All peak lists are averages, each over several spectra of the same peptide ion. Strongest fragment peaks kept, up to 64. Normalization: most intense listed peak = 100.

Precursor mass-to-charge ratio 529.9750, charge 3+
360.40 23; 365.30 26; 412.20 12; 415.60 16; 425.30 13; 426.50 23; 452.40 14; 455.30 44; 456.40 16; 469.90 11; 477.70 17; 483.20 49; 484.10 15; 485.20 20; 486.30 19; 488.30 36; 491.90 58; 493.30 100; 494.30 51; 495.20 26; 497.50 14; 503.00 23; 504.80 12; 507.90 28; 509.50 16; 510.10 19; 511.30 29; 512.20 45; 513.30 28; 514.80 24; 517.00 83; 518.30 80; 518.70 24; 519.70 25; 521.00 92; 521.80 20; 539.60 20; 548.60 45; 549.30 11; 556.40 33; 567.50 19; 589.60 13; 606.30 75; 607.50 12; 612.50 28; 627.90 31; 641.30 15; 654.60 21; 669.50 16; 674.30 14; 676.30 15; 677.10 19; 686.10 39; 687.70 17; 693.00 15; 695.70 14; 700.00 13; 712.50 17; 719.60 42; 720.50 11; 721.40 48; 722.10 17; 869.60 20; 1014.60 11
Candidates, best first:
  KVNLTPSELLQFAK [near certain, 99%]
Modified residues: none | Theoretical neutral mass: 1586.9032 Da | Share of listed intensity explained: 41% | Protein match: Small ribosomal subunit protein uS8m (mrps8, O74956) | Protein positions: 95-108 | Protein's organism: Schizosaccharomyces pombe | Order taken from the database: K1-L4, P6-E8
Annotation: 360.40 (y6++) | 365.30 (y3) | 455.30 (b4) | 456.40 (b4 iso1) | 491.90 (b9++) | 493.30 (y4) | 517.00 (y9++) | 548.60 (b10++) | 556.40 (b5) | 567.50 (y10++) | 606.30 (y5) | 612.50 (b11++) | 677.10 (b12-H2O++) | 686.10 (b12++) | 719.60 (y6) | 720.50 (y6 iso1) | 721.40 (b13++) | 869.60 (b8)

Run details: This sample is of Schizosaccharomyces pombe origin. Fragmented using CID. Expect fragment mass errors of up to 0.5 m/z.